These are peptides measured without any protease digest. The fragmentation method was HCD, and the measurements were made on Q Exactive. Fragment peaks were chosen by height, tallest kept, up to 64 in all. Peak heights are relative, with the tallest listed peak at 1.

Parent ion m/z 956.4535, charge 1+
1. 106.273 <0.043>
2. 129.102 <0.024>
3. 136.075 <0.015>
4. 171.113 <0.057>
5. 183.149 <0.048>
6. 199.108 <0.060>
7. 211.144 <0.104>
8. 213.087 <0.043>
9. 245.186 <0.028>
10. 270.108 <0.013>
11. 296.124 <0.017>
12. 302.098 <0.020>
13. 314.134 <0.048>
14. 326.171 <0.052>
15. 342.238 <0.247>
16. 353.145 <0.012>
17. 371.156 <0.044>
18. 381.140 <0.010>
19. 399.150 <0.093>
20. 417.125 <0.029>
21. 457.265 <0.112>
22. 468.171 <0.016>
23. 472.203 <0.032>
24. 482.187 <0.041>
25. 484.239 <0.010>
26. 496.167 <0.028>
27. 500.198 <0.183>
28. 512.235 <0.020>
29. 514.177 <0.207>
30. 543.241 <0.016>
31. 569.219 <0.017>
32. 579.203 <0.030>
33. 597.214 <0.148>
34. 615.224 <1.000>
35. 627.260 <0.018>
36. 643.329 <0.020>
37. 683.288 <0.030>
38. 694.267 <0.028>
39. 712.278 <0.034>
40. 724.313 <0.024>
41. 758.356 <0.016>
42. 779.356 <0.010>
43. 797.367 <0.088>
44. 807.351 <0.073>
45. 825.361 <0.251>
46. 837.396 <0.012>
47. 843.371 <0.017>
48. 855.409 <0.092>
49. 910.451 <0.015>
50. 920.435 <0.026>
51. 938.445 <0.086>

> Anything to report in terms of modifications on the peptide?
No, nothing to report.

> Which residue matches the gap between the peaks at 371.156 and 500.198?
Taking the difference yields 129.042, in agreement with glutamate (E), residue mass 129.043.

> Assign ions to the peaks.
245.186 (y2 +LL), 342.238 (y3 +P), 457.265 (y4 +D), 643.329 (y6 +GE), 758.356 (y7 +D), 855.409 (y8 +P), 199.108 (b2 +TP), 314.134 (b3 +D), 371.156 (b4 +G), 500.198 (b5 +E), 615.224 (b6 +D), 712.278 (b7 +P), 825.361 (b8 +L), 837.396 (y8-H2O), 353.145 (b4-H2O), 482.187 (b5-H2O), 597.214 (b6-H2O), 694.267 (b7-H2O), 807.351 (b8-H2O), 171.113 (a2), 472.203 (a5), 797.367 (a8), 938.445 (prec-H2O), 183.149 (int PL-CO), 211.144 (int PL), 213.087 (int PD), 270.108 (int PDG), 302.098 (int DGE), 326.171 (int DPL), 399.150 (int PDGE), 417.125 (int DGED), 514.177 (int PDGED)

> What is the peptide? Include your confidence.
TPDGEDPLL
Reliability: 99%

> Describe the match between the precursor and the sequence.
Error -3.8 ppm vs. calculated m/z 956.4571.

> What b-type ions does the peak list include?
b2, b3, b4, b5, b6, b7 and b8.

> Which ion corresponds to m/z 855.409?
At m/z 855.409: y8, corresponding to the last 8 residues (PDGEDPLL), charge 1+.

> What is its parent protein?
Leucine-rich repeat-containing protein 14B (LRRC14B, A6NHZ5), residues 260 to 268.